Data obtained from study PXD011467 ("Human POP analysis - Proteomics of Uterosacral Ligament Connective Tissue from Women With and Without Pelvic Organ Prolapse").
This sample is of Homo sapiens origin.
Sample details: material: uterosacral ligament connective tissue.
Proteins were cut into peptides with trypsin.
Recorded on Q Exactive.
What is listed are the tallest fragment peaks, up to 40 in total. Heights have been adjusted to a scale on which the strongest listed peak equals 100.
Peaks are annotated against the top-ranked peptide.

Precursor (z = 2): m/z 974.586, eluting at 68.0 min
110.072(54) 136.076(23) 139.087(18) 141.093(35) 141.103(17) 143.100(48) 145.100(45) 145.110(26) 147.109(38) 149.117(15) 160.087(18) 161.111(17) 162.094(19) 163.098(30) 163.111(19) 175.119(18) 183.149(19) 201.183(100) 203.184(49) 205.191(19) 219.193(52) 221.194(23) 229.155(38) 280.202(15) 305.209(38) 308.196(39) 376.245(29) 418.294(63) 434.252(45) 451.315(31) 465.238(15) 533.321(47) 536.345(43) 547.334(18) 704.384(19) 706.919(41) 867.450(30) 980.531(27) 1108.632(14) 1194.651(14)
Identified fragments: 136.076 = Imm-Y, 229.155 = y2, 305.209 = intact tag, 308.196 = internal-PPI, 418.294 = b1, 533.321 = b2, 536.345 = y5, 704.384 = b4, 706.919 = b7(2+), 867.450 = b5, 980.531 = b6
Putative IDs:
- (+304.21)-LDGNYLK(+304.21)PPIPL (prob. 0.99)
Modifications: an iTRAQ 8-plex tag on the N-terminus and an iTRAQ 8-plex tag on K7
Chemical formula: C78[13C]14H150N20[15N]2O23
Share of listed intensity explained: 32%
Cleavages seen: 7 of 11
From protein: Prolargin (PRELP, P51888)
Position in protein: 357-368
Peptide ends: one end was not made by the enzyme